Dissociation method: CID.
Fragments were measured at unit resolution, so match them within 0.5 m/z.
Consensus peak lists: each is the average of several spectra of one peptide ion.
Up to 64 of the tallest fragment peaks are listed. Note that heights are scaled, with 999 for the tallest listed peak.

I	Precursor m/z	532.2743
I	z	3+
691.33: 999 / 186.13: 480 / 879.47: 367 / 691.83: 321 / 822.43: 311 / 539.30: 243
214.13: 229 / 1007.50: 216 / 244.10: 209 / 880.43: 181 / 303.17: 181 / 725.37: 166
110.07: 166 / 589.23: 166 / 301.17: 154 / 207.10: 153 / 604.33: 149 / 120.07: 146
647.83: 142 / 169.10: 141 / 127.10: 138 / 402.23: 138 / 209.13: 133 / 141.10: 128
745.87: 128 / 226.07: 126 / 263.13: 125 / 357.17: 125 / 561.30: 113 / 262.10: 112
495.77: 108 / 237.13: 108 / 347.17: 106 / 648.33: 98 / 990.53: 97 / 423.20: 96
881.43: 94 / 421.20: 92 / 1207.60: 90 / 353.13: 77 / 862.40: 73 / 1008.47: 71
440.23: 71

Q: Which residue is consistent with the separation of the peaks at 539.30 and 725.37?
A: Observed difference: 186.07. Matching residue: tryptophan (W). Residue mass: 186.08.

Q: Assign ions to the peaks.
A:
  110.07 imm(H)
  186.13 a2
  214.13 b2
  301.17 b3
  303.17 y2
  402.23 y3
  440.23 y7²⁺
  539.30 y4
  561.30 y9²⁺
  604.33 y10²⁺
  647.83 y11²⁺
  691.33 y12²⁺
  725.37 y5
  822.43 y6
  862.40 y7-NH3
  879.47 y7
  880.43 y7 isotope
  990.53 y8-NH3
  1007.50 y8
  1008.47 y8 isotope
  1207.60 y10

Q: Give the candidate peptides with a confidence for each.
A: NVSSSLQGPWHVQR
Chance of being right: 99%

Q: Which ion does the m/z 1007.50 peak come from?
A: At m/z 1007.50: y8, corresponding to the last 8 residues (QGPWHVQR), charge 1+.

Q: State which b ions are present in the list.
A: b2 and b3.

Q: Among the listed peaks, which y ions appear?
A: y2, y3, y4, y5, y6, y7, y8, y9, y10, y11 and y12.

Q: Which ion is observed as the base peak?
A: Peak m/z 691.33 -> y12²⁺: the last 12 residues (SSSLQGPWHVQR), charge 2+.